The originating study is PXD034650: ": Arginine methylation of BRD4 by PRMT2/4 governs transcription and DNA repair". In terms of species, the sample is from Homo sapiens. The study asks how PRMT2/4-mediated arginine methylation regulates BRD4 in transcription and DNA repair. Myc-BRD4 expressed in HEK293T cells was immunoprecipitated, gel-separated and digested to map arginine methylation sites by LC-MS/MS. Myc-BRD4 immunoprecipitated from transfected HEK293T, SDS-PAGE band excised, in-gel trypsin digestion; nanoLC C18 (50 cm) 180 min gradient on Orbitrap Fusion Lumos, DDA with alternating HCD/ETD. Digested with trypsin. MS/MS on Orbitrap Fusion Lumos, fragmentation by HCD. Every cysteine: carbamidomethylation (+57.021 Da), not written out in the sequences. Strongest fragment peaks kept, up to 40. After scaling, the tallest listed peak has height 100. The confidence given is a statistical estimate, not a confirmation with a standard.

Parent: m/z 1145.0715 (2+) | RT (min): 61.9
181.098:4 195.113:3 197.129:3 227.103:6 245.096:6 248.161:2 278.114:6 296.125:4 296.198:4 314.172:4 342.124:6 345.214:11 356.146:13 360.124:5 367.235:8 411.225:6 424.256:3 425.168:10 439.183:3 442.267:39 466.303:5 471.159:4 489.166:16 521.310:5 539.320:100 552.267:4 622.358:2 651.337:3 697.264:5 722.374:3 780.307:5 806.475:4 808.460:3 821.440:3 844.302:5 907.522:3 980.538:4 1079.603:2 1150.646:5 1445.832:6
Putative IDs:
1) M(+15.99)PDEPEEPVVAVSSPAVPPPTK, 99%
PTMs: oxidation on M1
Precursor mass error: +1.7 ppm
From protein: Bromodomain-containing protein 4 (BRD4, O60885)
Observed mass: 2288.128 Da
Residues whose order the peaks leave open: M1-P2, P5-E7, P8-V10, P15-V17, T21-K22
Fragment assignments:
181.098 4 b2-CH4SO
195.113 3 internal-PP
197.129 3 internal-PV
227.103 6 internal-EP
245.096 6 b2
248.161 2 y2
278.114 6 ?
296.125 4 b3-CH4SO
296.198 4 internal-PVV
314.172 4 ?
342.124 6 ?
345.214 11 y3
356.146 13 internal-EPE
360.124 5 b3
367.235 8 internal-PVVA
411.225 6 ?
424.256 3 y4-H2O
425.168 10 b4-CH4SO
439.183 3 internal-PDEP
442.267 39 y4
466.303 5 internal-PVVAV
471.159 4 b4-H2O
489.166 16 b4
521.310 5 y5-H2O
539.320 100 y5
552.267 4 internal-PEEPV
622.358 2 ?
651.337 3 internal-PEEPVV
697.264 5 internal-PDEPEE
722.374 3 ?
780.307 5 b7-CH4SO
806.475 4 y8
808.460 3 ?
821.440 3 ?
844.302 5 b7
907.522 3 ?
980.538 4 y10
1079.603 2 y11
1150.646 5 y12
1445.832 6 y15